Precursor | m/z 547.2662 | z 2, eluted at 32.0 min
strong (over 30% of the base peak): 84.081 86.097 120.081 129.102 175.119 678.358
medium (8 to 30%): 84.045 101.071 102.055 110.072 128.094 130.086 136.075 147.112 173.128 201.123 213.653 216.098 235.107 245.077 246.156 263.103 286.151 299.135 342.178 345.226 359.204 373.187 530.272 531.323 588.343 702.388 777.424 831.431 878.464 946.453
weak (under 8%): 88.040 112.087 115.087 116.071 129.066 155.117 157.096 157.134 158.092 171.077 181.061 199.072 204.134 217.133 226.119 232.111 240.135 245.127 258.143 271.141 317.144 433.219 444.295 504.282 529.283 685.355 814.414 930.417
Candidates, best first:
#1 FDENGSVVAR - high
Chemical formula: C46H72N14O17
Monoisotopic mass: 1092.5200 Da
Error: -2.0 ppm
Intensity explained: 41%
Bonds covered: 9 of 9
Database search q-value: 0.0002
Source protein: Dihydrolipoamide acetyltransferase component of pyruvate dehydrogenase complex (DPMN_092180, A0A9D4L3F9)
Annotation:
* 120.08 = immonium F
* 175.12 = y(1)
* 588.34 = y(6)
* 831.43 = y(8)
* 263.10 = b(2)
* 235.11 = a(2)
* 702.39 = y(7)
* 84.05 = immonium E-18
* 345.23 = y(3)
* 946.45 = y(9)
* 102.06 = immonium E
* 246.16 = y(2)
* 531.32 = y(5)
* 444.30 = y(4)
* 814.41 = y(8)-17
* 158.09 = y(1)-17
* 685.36 = y(7)-17
* 112.09 = immonium R-17
* 88.04 = immonium D
Likely also present: TNTVGYVPSR [z=2] - b(2) 216.10, b(3) 317.14, y(3) 359.20, y(6) 678.36, y(7) 777.42

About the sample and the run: Sample from Dreissena polymorpha. The proteins had been digested by trypsin. The experiment used Q Exactive as its mass spectrometer.